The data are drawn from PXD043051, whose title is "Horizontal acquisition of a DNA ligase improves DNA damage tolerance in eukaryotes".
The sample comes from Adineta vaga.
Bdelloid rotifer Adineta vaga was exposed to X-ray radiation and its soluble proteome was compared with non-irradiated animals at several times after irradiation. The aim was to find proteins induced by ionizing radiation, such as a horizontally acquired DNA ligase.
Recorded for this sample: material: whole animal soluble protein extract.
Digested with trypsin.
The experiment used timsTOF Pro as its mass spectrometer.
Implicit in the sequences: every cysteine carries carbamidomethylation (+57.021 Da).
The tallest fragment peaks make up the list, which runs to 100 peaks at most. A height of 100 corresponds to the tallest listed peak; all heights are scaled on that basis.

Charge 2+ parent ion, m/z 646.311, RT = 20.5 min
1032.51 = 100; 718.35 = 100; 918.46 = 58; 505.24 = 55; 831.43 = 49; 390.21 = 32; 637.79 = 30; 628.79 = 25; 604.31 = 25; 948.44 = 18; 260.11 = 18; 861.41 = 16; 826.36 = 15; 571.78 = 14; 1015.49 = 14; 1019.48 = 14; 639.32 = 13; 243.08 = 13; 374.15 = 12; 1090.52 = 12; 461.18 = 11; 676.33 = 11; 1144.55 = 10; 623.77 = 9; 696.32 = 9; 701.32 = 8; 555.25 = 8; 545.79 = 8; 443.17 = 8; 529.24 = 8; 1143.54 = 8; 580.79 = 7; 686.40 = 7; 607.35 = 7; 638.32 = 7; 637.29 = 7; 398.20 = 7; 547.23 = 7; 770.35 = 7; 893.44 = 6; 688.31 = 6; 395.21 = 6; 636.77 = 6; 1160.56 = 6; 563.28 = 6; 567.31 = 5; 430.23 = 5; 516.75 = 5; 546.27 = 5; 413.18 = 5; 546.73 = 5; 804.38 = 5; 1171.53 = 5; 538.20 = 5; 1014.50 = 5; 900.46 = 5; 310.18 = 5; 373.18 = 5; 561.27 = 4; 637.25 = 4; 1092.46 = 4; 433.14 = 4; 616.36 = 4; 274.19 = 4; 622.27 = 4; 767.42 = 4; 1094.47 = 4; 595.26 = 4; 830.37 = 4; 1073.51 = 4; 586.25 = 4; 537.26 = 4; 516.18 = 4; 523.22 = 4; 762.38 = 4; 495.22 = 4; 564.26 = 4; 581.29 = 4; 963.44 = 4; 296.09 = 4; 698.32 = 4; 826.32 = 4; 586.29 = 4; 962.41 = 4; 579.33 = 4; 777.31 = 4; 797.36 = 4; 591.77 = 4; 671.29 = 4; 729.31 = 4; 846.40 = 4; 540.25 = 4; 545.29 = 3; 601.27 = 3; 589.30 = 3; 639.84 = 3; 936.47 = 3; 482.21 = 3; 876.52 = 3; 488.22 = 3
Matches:
* MQNSLNVDQSR (99%)
Modified residues: none
Monoisotopic mass: 1290.5986 Da
Intensity explained: 60%
Bonds covered: 8 of 10
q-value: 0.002
Order taken from the database: Q9-R11
Ions assigned:
mz,ion
1032.51,y9
718.35,y6
918.46,y8
505.24,y4
831.43,y7
390.21,y3
637.79,precursor-NH3^2+
604.31,y5
260.11,b2
571.78,y10-H2O^2+
1015.49,y9-NH3
243.08,b2-NH3
374.15,b3
461.18,b4
1144.55,y10-NH3 isotope
701.32,y6-NH3
443.17,b4-H2O
1143.54,y10-NH3
580.79,y10^2+
637.29,precursor-H2O^2+
770.35,b7-NH3
688.31,b6
1160.56,y10
516.75,y9^2+
1014.50,y9-H2O
900.46,y8-H2O
373.18,y3-NH3
586.29,y5-H2O
671.29,b6-NH3
488.22,y4-NH3